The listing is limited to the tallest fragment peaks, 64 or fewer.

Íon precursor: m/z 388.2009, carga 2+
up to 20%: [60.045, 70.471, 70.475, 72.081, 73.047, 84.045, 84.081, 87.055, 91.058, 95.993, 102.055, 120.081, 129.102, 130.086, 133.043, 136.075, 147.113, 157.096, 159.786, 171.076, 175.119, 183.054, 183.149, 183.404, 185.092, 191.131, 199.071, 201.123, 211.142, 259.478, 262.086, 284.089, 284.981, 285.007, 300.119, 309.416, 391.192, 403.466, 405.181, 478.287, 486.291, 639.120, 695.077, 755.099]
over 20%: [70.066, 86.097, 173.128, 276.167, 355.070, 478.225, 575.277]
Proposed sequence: SLPSDTR
Assignment confidence: 95%
Mods: none
Elemental formula: C31H54N10O13
Theoretical neutral mass: 774.3872 Da
Share of listed intensity explained: 74%
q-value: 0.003
Protein match: Plasma protease C1 inhibitor (SERPING1, P05155)
Location: 280-286
Organism: Homo sapiens
Observed mass: 774.387 Da
Assigned peaks:
y1 175.119
y2 276.167
y3 391.192
y4 478.225
y5 575.277
b2 201.123
a1 60.045
a2 173.128
int(PS-CO) 157.096
int(LP-CO) 183.149
int(PS) 185.092
int(LP) 211.142
int(PSD) 300.119
imm P 70.066
imm L/I 86.097

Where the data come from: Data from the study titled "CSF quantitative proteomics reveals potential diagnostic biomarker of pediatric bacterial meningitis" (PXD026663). Species of origin: Homo sapiens. Experimental condition: material: cerebrospinal fluid. For digestion, trypsin was used. The instrument was Q Exactive. These are deconvoluted peaks, so an ion of higher charge, the precursor included, can appear at its 1+ m/z.